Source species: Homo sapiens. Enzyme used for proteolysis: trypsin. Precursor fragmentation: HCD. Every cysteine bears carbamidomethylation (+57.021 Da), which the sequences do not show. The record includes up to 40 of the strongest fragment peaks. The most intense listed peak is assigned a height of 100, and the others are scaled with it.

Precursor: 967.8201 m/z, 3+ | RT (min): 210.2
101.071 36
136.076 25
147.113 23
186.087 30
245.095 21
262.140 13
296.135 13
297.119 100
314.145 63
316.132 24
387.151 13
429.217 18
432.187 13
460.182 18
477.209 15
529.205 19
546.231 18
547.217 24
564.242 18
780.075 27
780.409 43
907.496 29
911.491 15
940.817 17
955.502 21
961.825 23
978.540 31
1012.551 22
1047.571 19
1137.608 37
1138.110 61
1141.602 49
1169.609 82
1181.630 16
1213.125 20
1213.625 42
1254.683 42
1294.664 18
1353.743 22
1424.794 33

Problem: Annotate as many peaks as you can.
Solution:
147.113: y1
262.140: y2
907.496: y8
978.540: y9
1141.602: y10
1254.683: y11
1353.743: y12
1424.794: y13
955.502: y17 2+
1047.571: y19 2+
1169.609: y21 2+
1213.125: y22 2+
1294.664: y23 2+
186.087: b2
314.145: b3
477.209: b4
564.242: b5
1137.608: y21-CH4SO 2+
296.135: b3-H2O
297.119: b3-NH3
460.182: b4-NH3
546.231: b5-H2O
547.217: b5-NH3
101.071: a1
961.825: precursor-H2O 3+
245.095: internal-PM(+15.99)
316.132: internal-PM(+15.99)A
387.151: internal-EEQ
429.217: internal-PM(+15.99)AI
136.076: imm Y
1138.110: y21-CH4SO 2+ isotope
1213.625: y22 2+ isotope

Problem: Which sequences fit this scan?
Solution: QGQYSPM(+15.99)AIEEQVAVIYAGVRGYLDK
Assignment confidence: 99%

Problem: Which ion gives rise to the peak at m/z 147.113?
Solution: What appears at m/z 147.113 is y1, namely the last residue (K), charge 1+.

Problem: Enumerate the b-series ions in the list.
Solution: b2, b3, b4 and b5.